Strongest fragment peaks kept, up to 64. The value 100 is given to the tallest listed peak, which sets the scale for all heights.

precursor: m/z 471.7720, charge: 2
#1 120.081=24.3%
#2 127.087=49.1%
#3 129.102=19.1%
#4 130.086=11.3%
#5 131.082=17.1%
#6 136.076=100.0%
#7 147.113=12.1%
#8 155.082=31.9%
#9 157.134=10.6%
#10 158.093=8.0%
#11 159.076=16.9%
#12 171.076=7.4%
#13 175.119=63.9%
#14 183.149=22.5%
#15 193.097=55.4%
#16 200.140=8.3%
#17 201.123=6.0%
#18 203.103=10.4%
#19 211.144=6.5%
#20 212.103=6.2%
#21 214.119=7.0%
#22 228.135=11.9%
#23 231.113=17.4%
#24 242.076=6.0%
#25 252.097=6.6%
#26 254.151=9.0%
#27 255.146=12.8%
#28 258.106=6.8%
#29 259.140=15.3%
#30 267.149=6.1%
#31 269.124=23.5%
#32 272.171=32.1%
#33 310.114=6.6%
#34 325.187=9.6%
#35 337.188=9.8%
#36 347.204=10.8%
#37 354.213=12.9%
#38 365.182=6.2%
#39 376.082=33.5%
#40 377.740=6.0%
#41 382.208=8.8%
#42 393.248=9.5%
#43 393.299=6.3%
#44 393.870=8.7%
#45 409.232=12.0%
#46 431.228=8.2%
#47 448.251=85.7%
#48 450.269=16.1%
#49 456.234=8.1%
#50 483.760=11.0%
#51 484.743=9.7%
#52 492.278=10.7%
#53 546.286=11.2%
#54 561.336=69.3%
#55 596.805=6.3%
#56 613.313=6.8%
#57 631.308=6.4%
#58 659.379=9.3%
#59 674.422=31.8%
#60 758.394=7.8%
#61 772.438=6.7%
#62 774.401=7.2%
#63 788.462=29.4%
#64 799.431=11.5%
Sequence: GPNLITATR - 99%
PTMs: none; Calculated monoisotopic mass: 941.5294 Da; Cleavages seen: 6 of 8; Source protein: VWFA domain-containing protein (PTSG_11020, F2USG6); Taxon: Salpingoeca rosetta; Neutral mass: 941.529 Da; Residues whose order the peaks leave open: G1-P2, A7-T8
What each peak is: [(175.119, "y1"), (347.204, "y3"), (448.251, "y4"), (561.336, "y5"), (674.422, "y6"), (788.462, "y7"), (155.082, "b2"), (269.124, "b3"), (382.208, "b4"), (158.093, "y1-17"), (259.140, "y2-17"), (431.228, "y4-17"), (252.097, "b3-17"), (365.182, "b4-17"), (127.087, "a2"), (354.213, "a4"), (200.140, "internal-NL-28"), (212.103, "internal-PN"), (228.135, "internal-NL"), (325.187, "internal-PNL")]

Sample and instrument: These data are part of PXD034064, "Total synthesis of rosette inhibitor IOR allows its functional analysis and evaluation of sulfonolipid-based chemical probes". The proteins had been digested by trypsin.